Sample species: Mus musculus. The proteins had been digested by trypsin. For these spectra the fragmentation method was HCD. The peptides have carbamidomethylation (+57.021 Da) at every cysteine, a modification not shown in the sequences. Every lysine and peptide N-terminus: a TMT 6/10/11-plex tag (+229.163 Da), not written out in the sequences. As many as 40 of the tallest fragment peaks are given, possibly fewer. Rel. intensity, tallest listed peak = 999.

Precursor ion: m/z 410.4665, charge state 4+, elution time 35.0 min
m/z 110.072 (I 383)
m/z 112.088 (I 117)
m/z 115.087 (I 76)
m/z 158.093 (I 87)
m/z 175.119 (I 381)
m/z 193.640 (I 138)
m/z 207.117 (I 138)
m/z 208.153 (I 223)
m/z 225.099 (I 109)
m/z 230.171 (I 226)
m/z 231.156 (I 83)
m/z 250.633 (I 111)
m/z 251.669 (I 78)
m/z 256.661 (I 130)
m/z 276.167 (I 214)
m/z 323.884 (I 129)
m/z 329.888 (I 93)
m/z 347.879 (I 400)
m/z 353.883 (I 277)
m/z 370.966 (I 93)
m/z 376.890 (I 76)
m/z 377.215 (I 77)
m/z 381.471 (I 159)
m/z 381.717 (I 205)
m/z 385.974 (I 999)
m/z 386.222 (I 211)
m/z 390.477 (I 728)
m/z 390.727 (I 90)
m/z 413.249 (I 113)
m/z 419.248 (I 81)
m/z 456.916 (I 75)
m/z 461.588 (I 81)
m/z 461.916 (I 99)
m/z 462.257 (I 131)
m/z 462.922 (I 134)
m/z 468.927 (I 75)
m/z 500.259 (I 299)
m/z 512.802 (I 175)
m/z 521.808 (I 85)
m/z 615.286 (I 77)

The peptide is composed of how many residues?
A total of 10 residues.

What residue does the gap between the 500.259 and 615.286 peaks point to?
Observed difference: 115.027. Matching residue: aspartate (D). Residue mass: 115.027.

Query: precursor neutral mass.
Mass (neutral) 1637.837 Da, computed as (m/z − 1.00728) × 4.

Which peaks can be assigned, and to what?
385.974  prec-H3PO4++++
110.072  Imm-H
175.119  y1+
500.259  y4+
230.171  intact tag
276.167  y2+
386.222  prec-H3PO4++++ isotope
193.640  b1++
207.117  y3++
256.661  b3-H3PO4++
112.088  Imm-R-NH3
250.633  y4++
158.093  y1-NH3+
615.286  y5+

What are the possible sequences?
RGS(+79.97)GKDSHTR
Estimated probability: 0.99

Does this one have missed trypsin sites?
2: after R1 and K5.

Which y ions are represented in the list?
y1, y2, y3, y4 and y5.